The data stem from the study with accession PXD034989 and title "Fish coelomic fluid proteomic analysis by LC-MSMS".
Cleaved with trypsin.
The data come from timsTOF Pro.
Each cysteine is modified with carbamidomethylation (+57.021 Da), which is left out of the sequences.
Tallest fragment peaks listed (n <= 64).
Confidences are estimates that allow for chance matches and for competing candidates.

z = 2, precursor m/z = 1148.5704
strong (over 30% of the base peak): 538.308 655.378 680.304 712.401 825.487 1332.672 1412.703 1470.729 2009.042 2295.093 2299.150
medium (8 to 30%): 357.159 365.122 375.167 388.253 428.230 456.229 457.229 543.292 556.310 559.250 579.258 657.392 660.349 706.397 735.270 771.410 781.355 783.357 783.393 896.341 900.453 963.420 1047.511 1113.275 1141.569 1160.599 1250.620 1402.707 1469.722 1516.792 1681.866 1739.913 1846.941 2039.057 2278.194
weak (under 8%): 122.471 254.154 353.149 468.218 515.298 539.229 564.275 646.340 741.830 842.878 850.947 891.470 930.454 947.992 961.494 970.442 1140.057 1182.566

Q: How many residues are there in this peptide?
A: Its length is 20 residues.

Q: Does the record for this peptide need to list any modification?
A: No, there is none to report.

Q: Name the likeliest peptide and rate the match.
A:
* IVCLGIDEFINQITTFGCPV | 0.99

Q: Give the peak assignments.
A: {"y3-H2O": 357.159, "y3": 375.167, "a5": 515.298, "b5": 543.292, "y5": 579.258, "y6": 680.304, "b7": 771.410, "y7": 781.355, "b8": 900.453, "b9": 1047.511, "prec-NH3^2": 1140.057, "b10": 1160.599, "b12": 1402.707, "b16-H2O": 1846.941}

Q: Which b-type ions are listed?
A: b5, b7, b8, b9, b10 and b12.

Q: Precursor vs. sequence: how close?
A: Since the calculated m/z is 1148.5712, the error works out to -0.7 ppm.